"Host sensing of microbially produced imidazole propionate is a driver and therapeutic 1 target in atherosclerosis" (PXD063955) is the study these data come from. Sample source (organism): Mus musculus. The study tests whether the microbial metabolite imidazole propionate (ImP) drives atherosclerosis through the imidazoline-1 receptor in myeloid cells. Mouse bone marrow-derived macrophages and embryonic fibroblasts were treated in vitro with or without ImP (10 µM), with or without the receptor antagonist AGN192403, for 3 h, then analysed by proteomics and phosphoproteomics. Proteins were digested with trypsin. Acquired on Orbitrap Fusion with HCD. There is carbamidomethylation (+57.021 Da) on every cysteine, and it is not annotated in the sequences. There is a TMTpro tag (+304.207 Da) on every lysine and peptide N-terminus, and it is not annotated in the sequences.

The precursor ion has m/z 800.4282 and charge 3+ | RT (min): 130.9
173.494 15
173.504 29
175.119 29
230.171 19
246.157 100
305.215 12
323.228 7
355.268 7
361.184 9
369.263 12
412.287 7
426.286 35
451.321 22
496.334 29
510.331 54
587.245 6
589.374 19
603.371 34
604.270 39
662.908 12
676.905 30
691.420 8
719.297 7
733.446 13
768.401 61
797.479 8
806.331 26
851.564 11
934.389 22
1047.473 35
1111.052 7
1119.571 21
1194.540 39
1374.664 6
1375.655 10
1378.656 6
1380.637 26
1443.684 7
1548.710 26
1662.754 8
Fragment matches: 175.119 [y1+ +R] | 246.157 [y2+ +A] | 361.184 [y3+ +D] | 604.270 [y5+ +NE] | 719.297 [y6+ +D] | 806.331 [y7+ +S] | 934.389 [y8+ +Q] | 1047.473 [y9+ +L] | 1194.540 [y10+ +F] | 1548.710 [y13+ +PAW] | 1662.754 [y14+ +N] | 369.263 [b1++ +K] | 851.564 [b2+ +N] | 426.286 [b2++] | 510.331 [b4++ +PA] | 603.371 [b5++ +W] | 676.905 [b6++ +F] | 733.446 [b7++ +L] | 797.479 [b8++ +Q] | 587.245 [y5-NH3+] | 305.215 [cleaved tag]
Candidate: KNPAWFLQSDNEDAR, confident
Monoisotopic mass: 2398.2527 Da
Share of listed intensity explained: 63%
Bond coverage: 12 of 14
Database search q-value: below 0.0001
Precursor neutral mass: 2398.263 Da
Order not shown by the fragments: P3-A4, N11-E12